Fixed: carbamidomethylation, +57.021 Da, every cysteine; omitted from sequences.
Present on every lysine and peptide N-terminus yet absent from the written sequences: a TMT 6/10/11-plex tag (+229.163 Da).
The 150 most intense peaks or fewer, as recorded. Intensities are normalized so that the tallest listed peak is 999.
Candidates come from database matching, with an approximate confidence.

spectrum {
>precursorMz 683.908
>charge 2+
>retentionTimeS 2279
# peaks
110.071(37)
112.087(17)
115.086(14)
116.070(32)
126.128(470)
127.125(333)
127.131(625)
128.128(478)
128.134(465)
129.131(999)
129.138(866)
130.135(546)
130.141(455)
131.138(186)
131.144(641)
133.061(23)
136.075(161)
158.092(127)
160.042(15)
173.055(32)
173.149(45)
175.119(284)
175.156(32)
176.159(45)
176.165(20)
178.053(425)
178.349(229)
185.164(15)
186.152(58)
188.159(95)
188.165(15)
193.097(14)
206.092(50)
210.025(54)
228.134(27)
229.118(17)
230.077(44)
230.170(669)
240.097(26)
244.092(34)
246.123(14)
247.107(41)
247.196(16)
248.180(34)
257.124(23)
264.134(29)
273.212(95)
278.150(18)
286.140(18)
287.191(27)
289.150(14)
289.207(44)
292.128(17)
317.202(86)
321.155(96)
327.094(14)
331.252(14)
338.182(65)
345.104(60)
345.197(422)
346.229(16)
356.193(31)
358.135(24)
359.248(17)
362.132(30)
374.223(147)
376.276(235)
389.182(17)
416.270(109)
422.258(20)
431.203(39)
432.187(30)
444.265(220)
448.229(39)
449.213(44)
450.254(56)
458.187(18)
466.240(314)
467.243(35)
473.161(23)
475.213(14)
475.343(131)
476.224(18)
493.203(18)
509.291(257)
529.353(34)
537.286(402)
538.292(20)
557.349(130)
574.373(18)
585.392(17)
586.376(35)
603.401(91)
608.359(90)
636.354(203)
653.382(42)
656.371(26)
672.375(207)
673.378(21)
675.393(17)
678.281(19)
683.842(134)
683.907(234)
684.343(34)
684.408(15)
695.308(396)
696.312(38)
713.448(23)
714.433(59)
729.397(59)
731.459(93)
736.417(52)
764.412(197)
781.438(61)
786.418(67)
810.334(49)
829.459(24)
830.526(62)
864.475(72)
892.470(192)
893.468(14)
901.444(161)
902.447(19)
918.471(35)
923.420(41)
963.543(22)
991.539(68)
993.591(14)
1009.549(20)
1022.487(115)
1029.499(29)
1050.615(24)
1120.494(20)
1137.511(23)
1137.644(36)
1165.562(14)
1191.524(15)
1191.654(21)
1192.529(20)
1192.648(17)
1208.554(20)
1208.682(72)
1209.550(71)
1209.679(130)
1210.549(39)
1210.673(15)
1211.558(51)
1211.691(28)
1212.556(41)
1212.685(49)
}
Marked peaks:
376.276 → y1 +K
475.343 → y2 +V
603.401 → y3 +Q
731.459 → y4 +Q
830.526 → y5 +V
993.591 → y6 +Y
1050.615 → y7 +G
317.202 → b1 +S
374.223 → b2 +G
537.286 → b3 +Y
636.354 → b4 +V
764.412 → b5 +Q
892.470 → b6 +Q
991.539 → b7 +V
359.248 → y1-NH3
585.392 → y3-H2O
586.376 → y3-NH3
713.448 → y4-H2O
714.433 → y4-NH3
289.207 → a1
346.229 → a2
509.291 → a3
608.359 → a4
736.417 → a5
864.475 → a6
963.543 → a7
675.393 → p-NH3^2+
683.907 → p^2+
356.193 → internal-VQQ
136.075 → immonium Y
230.170 → intact tag
126.128 → tag reporter
127.125 → tag reporter
127.131 → tag reporter
128.128 → tag reporter
128.134 → tag reporter
129.131 → tag reporter
129.138 → tag reporter
130.135 → tag reporter
130.141 → tag reporter
131.138 → tag reporter
131.144 → tag reporter
538.292 → b3 M+1
684.408 → p^2+ M+1
893.468 → b6 M+1
Potential peptides:
- SGYVQQVK (firm)
Molecular formula: C56[13C]8H105N13[15N]2O17
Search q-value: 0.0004
Measured neutral mass: 1365.801 Da
Cleavage: one end was not made by the enzyme

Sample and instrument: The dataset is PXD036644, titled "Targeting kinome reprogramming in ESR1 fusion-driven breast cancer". The study's record names Homo sapiens and Mus musculus. Sample conditions: material: patient-derived xenograft tumor; clinical group: ER-positive breast cancer; fraction: 05. Digest: trypsin. Fragmentation was carried out by HCD, with LTQ Orbitrap as the instrument.